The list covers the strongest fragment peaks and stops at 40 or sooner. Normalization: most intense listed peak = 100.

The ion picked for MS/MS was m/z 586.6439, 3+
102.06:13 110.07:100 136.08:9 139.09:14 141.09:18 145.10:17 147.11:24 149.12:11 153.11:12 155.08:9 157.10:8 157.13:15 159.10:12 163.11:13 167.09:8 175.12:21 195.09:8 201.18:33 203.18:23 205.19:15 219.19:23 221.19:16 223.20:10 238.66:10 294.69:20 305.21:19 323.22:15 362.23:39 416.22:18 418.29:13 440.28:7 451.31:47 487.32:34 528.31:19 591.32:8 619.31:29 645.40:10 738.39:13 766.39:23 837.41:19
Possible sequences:
1. [iTRAQ8plex]-GPC[Carbamidomethyl]FAFEGHK[iTRAQ8plex] (99%)
Theoretical neutral mass: 1756.9180 Da; Precursor mass error: -4.6 ppm; Intensity explained: 44%; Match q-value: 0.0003; Precursor neutral mass: 1756.910 Da
Ion assignments: imm(E) 102.06, imm(H) 110.07, y(2)++ 294.69, intact tag 305.21, b(1) 362.23, y(1) 451.31, a(3) 591.32, b(3) 619.31, y(3) 645.40, a(4) 738.39, b(4) 766.39, b(5) 837.41

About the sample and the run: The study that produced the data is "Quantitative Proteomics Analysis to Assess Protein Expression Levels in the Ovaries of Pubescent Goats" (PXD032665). organism=Capra hircus. Experimental condition: strain: Anhui white goat; material: ovary; itraq mix: prepubertal and pubertal ovaries. The protease here was trypsin. The instrument was Q Exactive HF.